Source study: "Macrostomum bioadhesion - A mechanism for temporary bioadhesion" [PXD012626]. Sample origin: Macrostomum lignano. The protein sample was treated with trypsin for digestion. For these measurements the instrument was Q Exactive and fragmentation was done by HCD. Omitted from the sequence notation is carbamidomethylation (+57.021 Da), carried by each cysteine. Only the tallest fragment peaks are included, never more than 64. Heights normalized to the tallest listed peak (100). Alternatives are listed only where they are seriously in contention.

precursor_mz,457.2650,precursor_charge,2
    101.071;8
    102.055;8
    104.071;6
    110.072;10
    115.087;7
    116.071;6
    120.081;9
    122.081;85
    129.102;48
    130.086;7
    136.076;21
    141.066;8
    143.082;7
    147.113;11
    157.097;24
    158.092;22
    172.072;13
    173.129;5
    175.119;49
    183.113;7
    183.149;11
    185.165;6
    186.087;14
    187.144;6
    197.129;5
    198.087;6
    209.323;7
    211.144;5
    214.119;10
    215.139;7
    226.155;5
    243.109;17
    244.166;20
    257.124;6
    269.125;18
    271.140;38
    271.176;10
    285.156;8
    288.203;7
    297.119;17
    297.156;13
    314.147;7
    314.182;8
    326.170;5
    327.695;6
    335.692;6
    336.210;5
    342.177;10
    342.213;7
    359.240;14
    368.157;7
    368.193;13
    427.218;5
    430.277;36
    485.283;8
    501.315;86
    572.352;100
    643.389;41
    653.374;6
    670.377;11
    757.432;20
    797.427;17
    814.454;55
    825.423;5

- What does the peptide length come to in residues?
  The peptide has 10 residues.

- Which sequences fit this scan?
    VGNAAAAAIR, probability 99%

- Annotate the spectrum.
  y6 (572.352) | y5 (501.315) | y9 (814.454) | y1 (175.119) | a2 (129.102) | y7 (643.389) | b3 (271.140) | y4 (430.277) | b2 (157.097) | y1-NH3 (158.092) | y8 (757.432) | y9-NH3 (797.427) | internal-GNA (243.109) | internal-NA (186.087) | y3 (359.240) | internal-GN (172.072) | y2-NH3 (271.176) | internal-AAA (214.119) | b4 (342.177) | internal-AAAA (285.156) | a4 (314.182) | internal-AA-CO (115.087) | y3-NH3 (342.213) | internal-GNAA (314.147) | internal-AA (143.082) | y2 (288.203) | internal-NAA (257.124)

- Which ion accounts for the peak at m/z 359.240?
  Peak at m/z 359.240, assigned y3: the last 3 residues (AIR), charge 1+.

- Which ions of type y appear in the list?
  y1, y2, y3, y4, y5, y6, y7, y8 and y9.

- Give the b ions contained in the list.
  b2, b3 and b4.